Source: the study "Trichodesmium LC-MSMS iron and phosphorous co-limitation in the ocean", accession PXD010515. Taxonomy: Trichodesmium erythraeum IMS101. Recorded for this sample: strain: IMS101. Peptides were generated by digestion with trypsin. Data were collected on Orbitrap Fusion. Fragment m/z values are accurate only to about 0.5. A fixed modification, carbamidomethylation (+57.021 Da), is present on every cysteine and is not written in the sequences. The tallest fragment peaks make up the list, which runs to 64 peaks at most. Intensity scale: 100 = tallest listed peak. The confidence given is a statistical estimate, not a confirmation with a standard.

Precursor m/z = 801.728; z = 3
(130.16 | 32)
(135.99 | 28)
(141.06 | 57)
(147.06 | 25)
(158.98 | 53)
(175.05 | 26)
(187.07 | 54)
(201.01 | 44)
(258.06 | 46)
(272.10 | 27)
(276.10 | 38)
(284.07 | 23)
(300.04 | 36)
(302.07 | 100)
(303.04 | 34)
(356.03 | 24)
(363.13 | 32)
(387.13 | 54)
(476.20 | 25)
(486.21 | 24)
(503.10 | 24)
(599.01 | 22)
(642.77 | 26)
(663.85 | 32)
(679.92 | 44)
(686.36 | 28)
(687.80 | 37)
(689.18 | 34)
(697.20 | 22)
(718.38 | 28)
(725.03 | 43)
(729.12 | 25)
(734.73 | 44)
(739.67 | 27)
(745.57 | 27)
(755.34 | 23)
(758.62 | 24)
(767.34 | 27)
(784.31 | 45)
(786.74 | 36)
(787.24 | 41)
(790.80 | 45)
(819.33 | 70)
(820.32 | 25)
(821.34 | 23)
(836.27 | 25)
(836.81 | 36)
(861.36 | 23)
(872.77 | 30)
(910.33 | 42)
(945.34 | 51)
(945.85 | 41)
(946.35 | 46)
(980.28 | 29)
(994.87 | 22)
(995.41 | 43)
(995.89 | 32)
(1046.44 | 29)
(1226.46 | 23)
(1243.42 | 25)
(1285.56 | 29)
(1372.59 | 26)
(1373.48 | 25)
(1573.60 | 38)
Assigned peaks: 147.06 = y1 +K; 276.10 = y2 +E; 503.10 = y4 +NL; 1243.42 = y11; 1372.59 = y12 +E; 787.24 = y14++ +SL; 836.81 = y15++ +V; 910.33 = y16++ +F; 945.34 = y17++ +A; 995.41 = y18++ +V; 663.85 = y18+++; 187.07 = b2 +GE; 302.07 = b3 +D; 1226.46 = y11-NH3; 284.07 = b3-H2O; 158.98 = a2; 486.21 = y4-NH3 or a5; 1373.48 = y12 isotope
Putative peptide: GEDIVAFVSLEGGREPDENLEK
P(correct): 99%
Mods: none | Elemental formula: C103H163N27O39 | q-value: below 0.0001 | Protein's organism: Trichodesmium erythraeum | Measured neutral mass: 2402.162 Da